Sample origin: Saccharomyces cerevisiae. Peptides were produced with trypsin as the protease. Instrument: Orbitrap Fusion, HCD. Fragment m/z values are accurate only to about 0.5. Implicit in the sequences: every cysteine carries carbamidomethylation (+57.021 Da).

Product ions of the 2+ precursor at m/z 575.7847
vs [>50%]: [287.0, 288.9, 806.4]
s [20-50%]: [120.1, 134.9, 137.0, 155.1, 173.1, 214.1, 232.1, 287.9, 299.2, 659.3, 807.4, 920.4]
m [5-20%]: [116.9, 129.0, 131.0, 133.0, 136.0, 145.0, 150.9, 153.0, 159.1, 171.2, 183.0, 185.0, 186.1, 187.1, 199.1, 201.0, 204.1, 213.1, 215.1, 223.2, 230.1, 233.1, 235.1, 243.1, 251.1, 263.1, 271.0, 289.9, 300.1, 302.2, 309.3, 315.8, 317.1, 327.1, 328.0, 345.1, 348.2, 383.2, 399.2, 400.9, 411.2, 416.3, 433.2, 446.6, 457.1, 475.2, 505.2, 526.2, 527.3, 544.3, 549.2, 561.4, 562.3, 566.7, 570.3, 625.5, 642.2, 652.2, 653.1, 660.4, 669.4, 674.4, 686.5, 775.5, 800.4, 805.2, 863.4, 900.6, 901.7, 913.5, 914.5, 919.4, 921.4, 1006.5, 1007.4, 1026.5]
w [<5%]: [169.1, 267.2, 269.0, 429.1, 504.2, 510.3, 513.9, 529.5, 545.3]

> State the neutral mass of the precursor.
It comes to 1149.555 Da, via (m/z − 1.00728) × 2.

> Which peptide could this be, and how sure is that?
SGSIFDQNFK(+8)
Assignment confidence: firm, 99%
Other contenders: none close

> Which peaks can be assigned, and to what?
| m/z | ion |
|---|---|
| 120.1 | F immonium |
| 145.0 | b2 |
| 155.1 | y1 |
| 204.1 | a3 |
| 214.1 | b3-H2O |
| 232.1 | b3 |
| 302.2 | y2 |
| 317.1 | a4 |
| 327.1 | b4-H2O |
| 345.1 | b4 |
| 399.2 | y3-NH3 |
| 416.3 | y3 |
| 527.3 | y4-NH3 |
| 544.3 | y4 |
| 545.3 | y4 isotope |
| 642.2 | y5-NH3 |
| 659.3 | y5 |
| 660.4 | y5 isotope |
| 806.4 | y6 |
| 807.4 | y6 isotope |
| 919.4 | y7 |
| 1006.5 | y8 |
| 1007.4 | y8 isotope |